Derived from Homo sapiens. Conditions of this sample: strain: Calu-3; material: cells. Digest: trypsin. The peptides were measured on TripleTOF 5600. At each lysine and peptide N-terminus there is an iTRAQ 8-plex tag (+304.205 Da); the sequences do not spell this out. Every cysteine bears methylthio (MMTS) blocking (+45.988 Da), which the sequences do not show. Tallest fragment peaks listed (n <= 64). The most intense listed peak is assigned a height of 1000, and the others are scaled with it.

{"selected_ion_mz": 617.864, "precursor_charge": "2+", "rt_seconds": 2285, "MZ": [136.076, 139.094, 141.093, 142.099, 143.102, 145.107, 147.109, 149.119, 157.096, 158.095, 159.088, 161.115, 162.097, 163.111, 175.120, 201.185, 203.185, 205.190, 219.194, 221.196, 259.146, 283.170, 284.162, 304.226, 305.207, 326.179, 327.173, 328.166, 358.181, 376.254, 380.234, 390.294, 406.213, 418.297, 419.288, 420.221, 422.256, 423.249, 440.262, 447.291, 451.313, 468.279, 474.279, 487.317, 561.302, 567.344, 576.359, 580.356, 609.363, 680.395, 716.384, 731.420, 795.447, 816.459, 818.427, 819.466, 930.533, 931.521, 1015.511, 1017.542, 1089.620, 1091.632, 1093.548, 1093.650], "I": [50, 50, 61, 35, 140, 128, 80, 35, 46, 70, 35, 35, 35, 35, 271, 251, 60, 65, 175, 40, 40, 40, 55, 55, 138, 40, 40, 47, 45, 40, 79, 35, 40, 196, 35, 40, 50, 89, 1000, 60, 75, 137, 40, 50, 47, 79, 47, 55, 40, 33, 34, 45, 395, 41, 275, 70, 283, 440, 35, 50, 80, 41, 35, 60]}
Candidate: YVLDPPAR (prob. 80%)
Measured neutral mass: 1233.713 Da
Peak assignments:
mz,ion
175.120,y_1
440.262,y_4
468.279,b_1
567.344,b_2
795.447,b_4
158.095,y_1-NH3
326.179,y_3-NH3
136.076,imm(Y)